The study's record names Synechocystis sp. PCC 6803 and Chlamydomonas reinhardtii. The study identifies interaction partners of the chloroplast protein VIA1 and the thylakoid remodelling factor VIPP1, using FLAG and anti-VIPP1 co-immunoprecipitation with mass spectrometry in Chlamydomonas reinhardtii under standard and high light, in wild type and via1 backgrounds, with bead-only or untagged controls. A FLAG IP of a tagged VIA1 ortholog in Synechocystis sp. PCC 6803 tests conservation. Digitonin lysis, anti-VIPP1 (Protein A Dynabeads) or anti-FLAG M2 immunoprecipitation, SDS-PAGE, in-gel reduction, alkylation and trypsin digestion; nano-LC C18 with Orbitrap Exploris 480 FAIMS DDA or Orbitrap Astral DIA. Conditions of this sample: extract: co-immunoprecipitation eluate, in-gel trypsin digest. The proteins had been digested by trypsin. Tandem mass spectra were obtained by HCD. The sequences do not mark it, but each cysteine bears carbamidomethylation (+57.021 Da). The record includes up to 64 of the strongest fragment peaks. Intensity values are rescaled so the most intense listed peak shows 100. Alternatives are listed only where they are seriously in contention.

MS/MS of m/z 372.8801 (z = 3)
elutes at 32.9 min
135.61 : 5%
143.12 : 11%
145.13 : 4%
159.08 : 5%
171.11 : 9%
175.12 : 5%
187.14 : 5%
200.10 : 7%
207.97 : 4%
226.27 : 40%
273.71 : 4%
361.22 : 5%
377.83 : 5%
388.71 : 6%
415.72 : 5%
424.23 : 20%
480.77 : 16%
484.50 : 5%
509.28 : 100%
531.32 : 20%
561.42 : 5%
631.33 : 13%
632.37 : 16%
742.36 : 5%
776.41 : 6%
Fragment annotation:
internal GL-CO	143.12
internal GL	171.11
y1	175.12
internal AQ	200.10
y6++	388.71
y7-NH3++	415.72
y7++	424.23
y8++	480.77
y9++	509.28
y5-NH3	631.33
y6	776.41
Ranked matches: {"VGLAQGYRPR": "confident"}
Mods: none; Chemical formula: C49H81N17O13; Backbone bonds with an ion: 5 of 9; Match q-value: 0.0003; Source protein: Large ribosomal subunit protein uL23c (rpl23, Q8HTL3); Residues the ladder does not order: Q5-P9